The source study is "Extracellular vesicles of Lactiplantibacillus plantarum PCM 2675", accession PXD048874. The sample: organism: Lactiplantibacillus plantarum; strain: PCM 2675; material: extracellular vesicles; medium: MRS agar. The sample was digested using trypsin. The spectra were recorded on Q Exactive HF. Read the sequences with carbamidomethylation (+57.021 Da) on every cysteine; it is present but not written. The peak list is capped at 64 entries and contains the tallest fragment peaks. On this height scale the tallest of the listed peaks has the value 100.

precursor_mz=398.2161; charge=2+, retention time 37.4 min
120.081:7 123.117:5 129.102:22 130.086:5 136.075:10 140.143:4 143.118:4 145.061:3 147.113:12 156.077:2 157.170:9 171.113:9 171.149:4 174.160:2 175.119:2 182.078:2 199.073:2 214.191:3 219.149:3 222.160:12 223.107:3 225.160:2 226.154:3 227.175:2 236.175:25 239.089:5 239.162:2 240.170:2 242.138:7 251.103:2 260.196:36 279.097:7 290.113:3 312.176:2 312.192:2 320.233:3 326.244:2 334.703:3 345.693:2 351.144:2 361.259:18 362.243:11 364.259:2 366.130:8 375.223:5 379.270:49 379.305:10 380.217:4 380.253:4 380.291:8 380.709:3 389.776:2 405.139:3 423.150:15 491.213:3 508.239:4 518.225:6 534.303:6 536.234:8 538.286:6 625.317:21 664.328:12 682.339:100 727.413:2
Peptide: IGSYDLK 0.99
Elemental formula: C36H58N8O12
Monoisotopic mass: 794.4174 Da
Error: +0.3 ppm
Backbone bonds with an ion: 6 of 6
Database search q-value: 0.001
Observed mass: 794.418 Da
Stretches of unproven order: none
Marked peaks: 682.339: y6, 260.196: y2, 129.102: y1-H2O, 625.317: y5, 423.150: int(GSYD), 147.113: y1, 664.328: y6-H2O, 136.075: immonium Y, 171.113: b2, 366.130: int(SYD), 536.234: b5, 279.097: int(YD), 538.286: y4, 518.225: b5-H2O, 130.086: y1-NH3, 375.223: y3, 508.239: a5, 143.118: a2, 145.061: int(GS), 223.107: int(SY-CO), 251.103: int(SY)